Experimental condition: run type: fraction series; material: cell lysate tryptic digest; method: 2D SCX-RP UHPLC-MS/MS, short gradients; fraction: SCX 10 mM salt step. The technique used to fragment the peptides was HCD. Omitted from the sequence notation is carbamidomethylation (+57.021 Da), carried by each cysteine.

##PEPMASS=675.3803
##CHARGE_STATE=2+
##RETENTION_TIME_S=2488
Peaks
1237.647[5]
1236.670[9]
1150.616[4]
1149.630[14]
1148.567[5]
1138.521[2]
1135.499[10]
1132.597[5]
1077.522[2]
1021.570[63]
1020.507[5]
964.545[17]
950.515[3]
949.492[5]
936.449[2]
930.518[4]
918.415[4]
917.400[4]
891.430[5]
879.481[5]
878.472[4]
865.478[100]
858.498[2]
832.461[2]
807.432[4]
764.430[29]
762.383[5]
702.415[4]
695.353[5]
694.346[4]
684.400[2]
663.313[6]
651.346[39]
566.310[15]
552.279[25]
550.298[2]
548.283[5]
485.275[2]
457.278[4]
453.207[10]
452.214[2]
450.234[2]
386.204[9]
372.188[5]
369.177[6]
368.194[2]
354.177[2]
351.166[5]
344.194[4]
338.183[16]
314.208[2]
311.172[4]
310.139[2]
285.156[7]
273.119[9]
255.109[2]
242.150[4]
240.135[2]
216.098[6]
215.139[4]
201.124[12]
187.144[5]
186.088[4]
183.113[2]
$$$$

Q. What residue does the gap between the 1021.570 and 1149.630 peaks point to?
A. The separation is 128.060, consistent with glutamine (Q) at residue mass 128.059.

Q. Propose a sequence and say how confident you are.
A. LSQGVTLVVDRY
Estimated confidence: 99%

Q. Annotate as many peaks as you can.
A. 865.48 (y7) | 1021.57 (y9) | 651.35 (y5) | 764.43 (y6) | 552.28 (y4) | 964.55 (y8) | 338.18 (y2) | 566.31 (y10-H2O 2+) | 1149.63 (y10) | 201.12 (b2) | 453.21 (y3) | 1236.67 (y11) | 273.12 (int(SQG)) | 386.20 (b4) | 285.16 (int(QGV)) | 369.18 (b4-NH3) | 216.10 (int(SQ)) | 1132.60 (y10-NH3) | 372.19 (int(SQGV)) | 187.14 (int(TL-CO)) | 457.28 (a5) | 186.09 (int(QG)) | 215.14 (int(TL)) | 311.17 (b3-H2O) | 183.11 (b2-H2O) | 485.28 (b5) | 314.21 (int(VTL)) | 368.19 (b4-H2O) | 255.11 (int(SQG-H2O))

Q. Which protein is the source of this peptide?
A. Thymidylate kinase (DTYMK, P23919), residues 87 to 98.

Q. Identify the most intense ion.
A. Peak m/z 865.478 -> y7: the last 7 residues (TLVVDRY), charge 1+.

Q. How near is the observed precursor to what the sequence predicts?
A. The calculated value is m/z 675.3748, and the resulting error is +8.1 ppm.